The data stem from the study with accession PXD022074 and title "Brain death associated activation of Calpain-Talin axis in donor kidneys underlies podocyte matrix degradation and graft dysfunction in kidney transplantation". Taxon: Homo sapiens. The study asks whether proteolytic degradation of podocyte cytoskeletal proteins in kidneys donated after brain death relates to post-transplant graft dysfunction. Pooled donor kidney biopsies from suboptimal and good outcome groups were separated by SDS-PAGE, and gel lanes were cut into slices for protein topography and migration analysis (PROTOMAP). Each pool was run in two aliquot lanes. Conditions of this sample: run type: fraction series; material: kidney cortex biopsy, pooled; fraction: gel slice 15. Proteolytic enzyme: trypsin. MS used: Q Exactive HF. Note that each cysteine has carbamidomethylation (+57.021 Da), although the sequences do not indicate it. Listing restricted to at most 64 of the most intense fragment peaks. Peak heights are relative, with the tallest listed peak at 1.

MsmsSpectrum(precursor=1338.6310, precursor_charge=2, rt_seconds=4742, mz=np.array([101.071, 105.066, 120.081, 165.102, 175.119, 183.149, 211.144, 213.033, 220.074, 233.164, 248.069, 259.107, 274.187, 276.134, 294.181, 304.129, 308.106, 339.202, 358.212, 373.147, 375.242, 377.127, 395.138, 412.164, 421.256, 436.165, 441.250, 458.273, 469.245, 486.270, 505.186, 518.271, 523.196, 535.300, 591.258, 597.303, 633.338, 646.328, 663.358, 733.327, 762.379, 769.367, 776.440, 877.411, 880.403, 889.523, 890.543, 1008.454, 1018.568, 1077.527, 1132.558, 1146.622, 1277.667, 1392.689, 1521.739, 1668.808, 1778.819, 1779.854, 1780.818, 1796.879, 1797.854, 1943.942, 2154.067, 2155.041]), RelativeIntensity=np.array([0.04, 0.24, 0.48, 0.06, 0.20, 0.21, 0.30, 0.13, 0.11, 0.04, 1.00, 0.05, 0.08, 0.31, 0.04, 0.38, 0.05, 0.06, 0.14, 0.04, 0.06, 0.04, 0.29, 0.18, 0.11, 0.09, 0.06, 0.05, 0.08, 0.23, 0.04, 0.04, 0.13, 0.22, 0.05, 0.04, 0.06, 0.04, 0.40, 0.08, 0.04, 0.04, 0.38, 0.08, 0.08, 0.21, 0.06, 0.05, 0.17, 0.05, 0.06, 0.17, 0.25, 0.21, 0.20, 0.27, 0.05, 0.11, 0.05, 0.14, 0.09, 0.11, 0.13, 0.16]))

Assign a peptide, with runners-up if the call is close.
SCFQPLFQFEDMQEIIQNFVR
Confidence: near certain

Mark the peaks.
b2 248.069, imm. F 120.081, y5 663.358, y6 776.440, int FQ 276.134, int PL 211.144, b3 395.138, y13 1668.808, y10 1277.667, int FQPL 486.270, y4 535.300, y11 1392.689, int PL-CO 183.149, y7 889.523, y12 1521.739, y1 175.119, y9 1146.622, y8 1018.568, int PLF 358.212, y14 1796.879, y17 2154.067, b4 523.196, y3 421.256, a2 220.074, y15 1943.942, y14-NH3 1779.854, int CFQ 436.165, b6 733.327, y2 274.187, b7 880.403, y18-H2O 2+ 1132.558, int QPL 339.202, int PLFQF 633.338, int CF 308.106, b8 1008.454, y17 2+ 1077.527, imm. Q 101.071, y5-NH3 646.328, b4-H2O 505.186, b3-H2O 377.127, y4-NH3 518.271, int PLFQFE 762.379

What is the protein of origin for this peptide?
Protein NDRG2 (NDRG2, Q9UN36), residues 77 to 97.